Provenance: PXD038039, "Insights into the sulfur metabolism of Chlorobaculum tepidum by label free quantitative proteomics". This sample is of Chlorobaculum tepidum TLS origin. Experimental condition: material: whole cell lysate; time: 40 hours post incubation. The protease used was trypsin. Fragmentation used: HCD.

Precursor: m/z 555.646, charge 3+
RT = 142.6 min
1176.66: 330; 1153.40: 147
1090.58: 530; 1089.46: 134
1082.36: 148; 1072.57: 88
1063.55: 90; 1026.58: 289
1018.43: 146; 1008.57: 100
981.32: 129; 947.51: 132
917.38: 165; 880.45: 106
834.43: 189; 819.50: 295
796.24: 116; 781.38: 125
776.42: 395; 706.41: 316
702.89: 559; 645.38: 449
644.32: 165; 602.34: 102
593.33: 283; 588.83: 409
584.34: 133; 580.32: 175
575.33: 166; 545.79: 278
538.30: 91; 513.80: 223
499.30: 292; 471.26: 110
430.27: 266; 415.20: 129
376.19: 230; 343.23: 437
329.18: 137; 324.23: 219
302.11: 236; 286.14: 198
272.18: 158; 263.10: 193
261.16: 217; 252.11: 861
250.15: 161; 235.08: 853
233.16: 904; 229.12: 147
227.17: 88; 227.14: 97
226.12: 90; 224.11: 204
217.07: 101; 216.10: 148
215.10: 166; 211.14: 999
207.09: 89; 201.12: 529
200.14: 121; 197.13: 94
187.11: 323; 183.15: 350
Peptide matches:
- LFDIGGDKLIYSPVK: confident
Monoisotopic mass: 1663.9185 Da
Explained intensity: 35%
Bond coverage: 9 of 14
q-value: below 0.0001
Observed mass: 1663.916 Da
Order taken from the database: G5-K8, P13-K15
Peak assignments: 233.16 (a2), 261.16 (b2), 286.14 (int. DIG), 343.23 (y3), 376.19 (b3), 430.27 (y4), 471.26 (b4-H2O), 580.32 (y11-NH3²⁺), 588.83 (y11²⁺), 593.33 (y5), 645.38 (y12²⁺), 702.89 (y13²⁺), 706.41 (y6), 776.42 (y14²⁺), 819.50 (y7), 1176.66 (y11)